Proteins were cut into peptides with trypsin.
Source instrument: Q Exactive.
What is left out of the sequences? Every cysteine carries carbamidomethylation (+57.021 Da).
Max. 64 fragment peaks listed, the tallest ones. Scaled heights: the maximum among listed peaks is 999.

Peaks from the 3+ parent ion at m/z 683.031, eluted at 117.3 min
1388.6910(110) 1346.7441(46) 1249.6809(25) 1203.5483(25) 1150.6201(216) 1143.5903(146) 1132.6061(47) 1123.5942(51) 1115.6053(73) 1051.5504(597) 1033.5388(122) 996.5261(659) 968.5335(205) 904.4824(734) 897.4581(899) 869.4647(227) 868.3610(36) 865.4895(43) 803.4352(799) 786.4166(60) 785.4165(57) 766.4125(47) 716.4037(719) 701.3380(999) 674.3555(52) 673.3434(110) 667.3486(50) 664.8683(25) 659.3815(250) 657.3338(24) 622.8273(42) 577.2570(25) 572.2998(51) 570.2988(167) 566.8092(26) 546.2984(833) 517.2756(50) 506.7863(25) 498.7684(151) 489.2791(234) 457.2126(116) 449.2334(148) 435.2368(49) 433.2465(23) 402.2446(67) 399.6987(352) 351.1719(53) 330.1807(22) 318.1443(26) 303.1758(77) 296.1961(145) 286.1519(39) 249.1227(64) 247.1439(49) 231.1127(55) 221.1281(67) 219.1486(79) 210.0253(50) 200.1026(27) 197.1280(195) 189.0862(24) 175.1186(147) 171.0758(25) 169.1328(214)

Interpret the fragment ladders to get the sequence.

The uncharged mass of the precursor at m/z 683.031 (3+) is 2046.071 Da.

y ladder (C-terminus first), start = water + proton (19.018):
y1 175.1186: +156.1008 = R
y2 303.1758: +128.0572 = Q
y3 402.2446: +99.0688 = V
y4 489.2791: +87.0345 = S
y5 546.2984: +57.0193 = G
y6 659.3815: +113.0831 = L/I
y7 716.4037: +57.0222 = G
y8 803.4352: +87.0315 = S
y9 904.4824: +101.0472 = T
y10 1051.5504: +147.0680 = F
y11 1150.6201: +99.0697 = V
y12 1249.6809: +99.0608 = V
y13 1346.7441: +97.0632 = P
Gap from the last y ion to MH+: 700.33 = an unread stretch

b ions: N-terminus first, starting mass one proton (1.007):
b? 457.2126: +456.2053 = an unread stretch
b? 570.2988: +113.0862 = L/I
b? 701.3380: +131.0392 = M
b? 897.4581: +196.1201 = possibly P + V (order not shown)
b? 996.5261: +99.0680 = V
b? 1143.5903: +147.0642 = F
b? 1388.6910: +245.1007 = possibly M + N (order not shown)

That gives <456.2053>LMPVVFTSGLGSVQR; these steps do not settle the rest. Leu and Ile weigh the same, so both are written L.

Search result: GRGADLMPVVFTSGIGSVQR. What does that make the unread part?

456.2053 Da is GRGAD, whose residues add up to 456.208.
Peptide mass: 2046.068 Da (calculated).

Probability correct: 99%
Assigned peaks: 169.1328 -> internal PV-CO; 171.0758 -> internal TS-H2O; 175.1186 -> y1; 189.0862 -> internal TS; 197.1280 -> internal PV; 219.1486 -> internal VF-CO; 221.1281 -> internal FT-CO; 231.1127 -> internal FT-H2O; 247.1439 -> internal VF; 249.1227 -> internal FT; 286.1519 -> y2-NH3; 296.1961 -> internal PVV; 303.1758 -> y2; 351.1719 -> b7 2+; 399.6987 -> b8 2+; 402.2446 -> y3; 449.2334 -> b9 2+; 457.2126 -> b5; 489.2791 -> y4; 498.7684 -> b10 2+; 517.2756 -> y10-H2O 2+; 546.2984 -> y5; 566.8092 -> y11-H2O 2+; 570.2988 -> b6; 572.2998 -> b11 2+; 622.8273 -> b12 2+; 657.3338 -> b13-H2O 2+; 659.3815 -> y6; 664.8683 -> y13-H2O 2+; 673.3434 -> a7; 701.3380 -> b7; 716.4037 -> y7; 803.4352 -> y8; 869.4647 -> a9; 897.4581 -> b9; 904.4824 -> y9; 968.5335 -> a10; 996.5261 -> b10; 1033.5388 -> y10-H2O; 1051.5504 -> y10; 1115.6053 -> a11; 1132.6061 -> y11-H2O; 1143.5903 -> b11; 1150.6201 -> y11; 1249.6809 -> y12; 1346.7441 -> y13; 1388.6910 -> b14